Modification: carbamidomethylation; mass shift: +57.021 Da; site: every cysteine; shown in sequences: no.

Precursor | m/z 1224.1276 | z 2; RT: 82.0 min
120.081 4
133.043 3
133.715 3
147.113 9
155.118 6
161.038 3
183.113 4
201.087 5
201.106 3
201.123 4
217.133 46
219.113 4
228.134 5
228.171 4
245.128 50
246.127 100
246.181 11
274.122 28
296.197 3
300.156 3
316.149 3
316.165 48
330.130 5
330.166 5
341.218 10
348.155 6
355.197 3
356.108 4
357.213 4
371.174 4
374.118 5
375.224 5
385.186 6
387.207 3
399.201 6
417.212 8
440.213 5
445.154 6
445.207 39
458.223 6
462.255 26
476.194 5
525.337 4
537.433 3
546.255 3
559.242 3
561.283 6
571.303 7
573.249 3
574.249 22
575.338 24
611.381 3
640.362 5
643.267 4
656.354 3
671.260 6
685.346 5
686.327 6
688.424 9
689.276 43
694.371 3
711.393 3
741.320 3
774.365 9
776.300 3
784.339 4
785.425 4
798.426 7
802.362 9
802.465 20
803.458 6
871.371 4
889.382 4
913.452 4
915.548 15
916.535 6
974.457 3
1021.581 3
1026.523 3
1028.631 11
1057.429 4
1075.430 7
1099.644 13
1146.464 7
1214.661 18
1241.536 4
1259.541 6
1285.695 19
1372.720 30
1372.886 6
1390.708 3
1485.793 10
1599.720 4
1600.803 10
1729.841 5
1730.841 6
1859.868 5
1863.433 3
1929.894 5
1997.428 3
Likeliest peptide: CIPFAEEDLSADALLNILSEVK
How sure: very strong
PTMs: only the fixed ones
Chemical formula: C108H175N25O37S
Calculated mass: 2446.2301 Da
Error: +4.3 ppm
Explained intensity: 50%
From protein: Ubiquitin-like modifier-activating enzyme 6 (UBA6, A0AVT1)
Protein positions: 770-791
Organism: Homo sapiens
Measured neutral mass: 2446.241 Da
Residues whose order the peaks leave open: C1-I2, F4-A13
Annotation: 120.081: imm F, 133.043: a1, 147.113: y1, 228.171: y2-H2O, 246.127: a2, 246.181: y2, 274.122: b2, 300.156: internal-DAL, 316.149: internal-DLS, 316.165: internal-PFA, 330.130: internal-AEE, 330.166: internal-LSE, 341.218: internal-LLN, 348.155: internal-FAE, 356.108: internal-EED-H2O, 357.213: y3-H2O, 371.174: b3, 374.118: internal-EED, 375.224: y3, 445.154: internal-AEED, 445.207: internal-PFAE, 462.255: y4, 574.249: internal-PFAEE, 575.338: y5, 688.424: y6, 689.276: internal-PFAEED, 802.465: y7, 915.548: y8, 1028.631: y9

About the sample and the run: Biological source: Homo sapiens. Conditions of this sample: clinical group: histologically normal; time: adult; material: ovary; extract: basic reversed-phase peptide fractionation; method: basic reversed-phase fractionation, LTQ Orbitrap Elite; fraction: 23. The spectra were recorded with HCD fragmentation.